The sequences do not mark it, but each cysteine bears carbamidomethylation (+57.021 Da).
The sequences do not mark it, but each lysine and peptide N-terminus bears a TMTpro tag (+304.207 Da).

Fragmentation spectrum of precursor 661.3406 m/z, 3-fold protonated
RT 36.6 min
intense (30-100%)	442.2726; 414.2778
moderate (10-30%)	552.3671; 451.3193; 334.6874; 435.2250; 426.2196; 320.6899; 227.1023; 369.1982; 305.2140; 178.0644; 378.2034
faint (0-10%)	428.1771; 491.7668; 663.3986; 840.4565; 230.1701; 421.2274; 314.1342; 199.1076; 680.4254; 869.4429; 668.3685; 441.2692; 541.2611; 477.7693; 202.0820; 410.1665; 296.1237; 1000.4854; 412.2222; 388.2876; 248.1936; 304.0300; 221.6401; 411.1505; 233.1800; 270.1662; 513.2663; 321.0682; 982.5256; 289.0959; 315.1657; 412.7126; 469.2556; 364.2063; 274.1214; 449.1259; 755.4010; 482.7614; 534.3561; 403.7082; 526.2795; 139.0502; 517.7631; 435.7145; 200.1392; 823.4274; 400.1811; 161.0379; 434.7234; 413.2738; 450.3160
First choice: HPESNLCCQTK, high
Calculated mass: 1981.0007 Da; Precursor mass error: -0.3 ppm; Intensity explained: 80%; Bonds covered: 10 of 10; Neutral mass: 1981.000 Da
Peak identities:
| m/z | ion |
|---|---|
| 451.3193 | y1+ |
| 552.3671 | y2+ |
| 680.4254 | y3+ |
| 840.4565 | y4+ |
| 1000.4854 | y5+ |
| 442.2726 | b1+ |
| 221.6401 | b1++ |
| 270.1662 | b2++ |
| 668.3685 | b3+ |
| 334.6874 | b3++ |
| 755.4010 | b4+ |
| 378.2034 | b4++ |
| 869.4429 | b5+ |
| 435.2250 | b5++ |
| 982.5256 | b6+ |
| 491.7668 | b6++ |
| 534.3561 | y2-H2O+ |
| 663.3986 | y3-NH3+ |
| 823.4274 | y4-NH3+ |
| 412.2222 | y4-NH3++ |
| 369.1982 | b4-H2O++ |
| 426.2196 | b5-H2O++ |
| 482.7614 | b6-H2O++ |
| 414.2778 | a1+ |
| 199.1076 | int(PE-CO) |
| 202.0820 | int(SN) |
| 227.1023 | int(PE) |
| 274.1214 | int(LC) |
| 289.0959 | int(CQ) |
| 296.1237 | int(PES-H2O) |
| 314.1342 | int(PES) |
| 315.1657 | int(SNL) |
| 321.0682 | int(CC) |
| 428.1771 | int(PESN) |
| 449.1259 | int(CCQ) |
| 541.2611 | int(PESNL) |
| 305.2140 | whole tag |

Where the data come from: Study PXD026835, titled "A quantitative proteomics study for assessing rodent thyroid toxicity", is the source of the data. Organism of origin: Rattus norvegicus. Protein digestion was performed with trypsin. These are HCD spectra acquired on Q Exactive HF.